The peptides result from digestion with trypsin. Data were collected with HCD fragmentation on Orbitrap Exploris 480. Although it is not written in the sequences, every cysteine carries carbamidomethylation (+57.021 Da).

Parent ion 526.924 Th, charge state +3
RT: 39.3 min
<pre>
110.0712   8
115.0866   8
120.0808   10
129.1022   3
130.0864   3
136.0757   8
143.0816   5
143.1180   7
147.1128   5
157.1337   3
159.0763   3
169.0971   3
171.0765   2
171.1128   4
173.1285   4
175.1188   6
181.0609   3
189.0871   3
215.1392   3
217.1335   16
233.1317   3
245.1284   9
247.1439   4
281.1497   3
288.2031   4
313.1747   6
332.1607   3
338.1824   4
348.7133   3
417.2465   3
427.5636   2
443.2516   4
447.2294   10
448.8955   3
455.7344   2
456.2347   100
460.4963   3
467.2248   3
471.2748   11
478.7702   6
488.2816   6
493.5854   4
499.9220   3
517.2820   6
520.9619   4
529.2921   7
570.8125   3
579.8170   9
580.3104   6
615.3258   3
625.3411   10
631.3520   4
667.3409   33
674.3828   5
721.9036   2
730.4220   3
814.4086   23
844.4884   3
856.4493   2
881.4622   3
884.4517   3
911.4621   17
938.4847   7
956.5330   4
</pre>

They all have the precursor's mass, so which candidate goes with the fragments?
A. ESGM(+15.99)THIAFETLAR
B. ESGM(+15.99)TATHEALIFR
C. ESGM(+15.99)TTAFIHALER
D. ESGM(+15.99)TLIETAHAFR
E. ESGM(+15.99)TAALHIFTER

Answer: C
The matched b and y ions number 3 for A, 4 for B, 10 for C, 3 for D and 3 for E.

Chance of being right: 99%
Labelled peaks: 175.1188 [y1] | 417.2465 [y3] | 488.2816 [y4] | 625.3411 [y5] | 313.1747 [y5^2] | 443.2516 [y7^2] | 956.5330 [y8] | 478.7702 [y8^2] | 529.2921 [y9^2] | 579.8170 [y10^2] | 570.8125 [y10-H2O^2] | 189.0871 [a2] | 110.0712 [immonium H] | 120.0808 [immonium F]
Probable second peptide in the scan: AAPFSLEYR, charge 2, m/z 527.27; its peaks: 143.0816 [b2] | 338.1824 [y2] | 467.2248 [y3] | 580.3104 [y4] | 667.3409 [y5] | 814.4086 [y6] | 911.4621 [y7]